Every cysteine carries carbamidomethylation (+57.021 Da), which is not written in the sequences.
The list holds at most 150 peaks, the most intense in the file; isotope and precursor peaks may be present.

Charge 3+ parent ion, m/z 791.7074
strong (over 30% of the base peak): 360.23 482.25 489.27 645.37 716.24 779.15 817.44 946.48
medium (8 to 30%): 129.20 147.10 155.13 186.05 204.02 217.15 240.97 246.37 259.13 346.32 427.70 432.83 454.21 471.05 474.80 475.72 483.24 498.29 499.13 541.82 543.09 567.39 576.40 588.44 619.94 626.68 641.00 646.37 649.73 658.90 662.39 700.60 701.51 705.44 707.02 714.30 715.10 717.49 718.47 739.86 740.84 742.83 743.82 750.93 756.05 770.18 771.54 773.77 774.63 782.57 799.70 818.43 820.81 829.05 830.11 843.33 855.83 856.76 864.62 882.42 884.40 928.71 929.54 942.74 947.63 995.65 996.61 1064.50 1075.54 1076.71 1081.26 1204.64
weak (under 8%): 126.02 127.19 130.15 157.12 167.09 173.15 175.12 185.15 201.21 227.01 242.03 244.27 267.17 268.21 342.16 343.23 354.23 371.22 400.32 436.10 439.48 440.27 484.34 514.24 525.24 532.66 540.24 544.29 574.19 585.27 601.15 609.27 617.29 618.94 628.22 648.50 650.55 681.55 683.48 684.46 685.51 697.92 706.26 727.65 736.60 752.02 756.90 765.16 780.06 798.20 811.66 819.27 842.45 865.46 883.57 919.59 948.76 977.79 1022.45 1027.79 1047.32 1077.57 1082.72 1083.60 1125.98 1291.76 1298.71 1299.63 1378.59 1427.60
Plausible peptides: {"KSEHPESSLSSEEETAGVENVK": 0.99}
Molecular formula: C97H157N27O42 | Calculated mass: 2372.0979 Da | Error: +1.0 ppm | Cleavages seen: 14 of 21 | Protein match: Receptor-type tyrosine-protein phosphatase N2 (PTPRN2, Q92932) | Residues: 427-448 | Species: Homo sapiens | Stretches of unproven order: K1-H4, P5-S8, N20-V21
Annotation: 645.37 y(6) | 716.24 y(7) | 817.44 y(8) | 946.48 y(9) | 482.25 b(4) | 489.27 y(4) | 779.15 b(14)++ | 360.23 y(3) | 541.82 b(10)++ | 714.30 b(13)++ | 818.43 y(8) iso1 | 947.63 y(9) iso1 | 576.40 b(11)-H2O++ | 1075.54 y(10) | 147.10 y(1) | 454.21 a(4) | 588.44 y(5) | 1076.71 y(10) iso1 | 705.44 b(13)-H2O++ | 1204.64 y(11) | 882.42 b(8) | 649.73 b(12)++ | 498.29 b(9)++ | 1064.50 b(20)++ or b(10)-H2O | 884.40 b(17)-H2O++ | 1427.60 b(13) | 585.27 b(11)++ | 1298.71 b(12) | 883.57 b(8) iso1 | 1378.59 y(13) | 1299.63 b(12) iso1

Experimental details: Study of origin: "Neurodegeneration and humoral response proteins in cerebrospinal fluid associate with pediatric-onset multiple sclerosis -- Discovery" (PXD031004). Sample species: Homo sapiens. Experimental condition: material: cerebrospinal fluid; time: first demyelinating attack. The digest was prepared with trypsin. The instrument used was Orbitrap Fusion. Fragment tolerance: 0.5 m/z.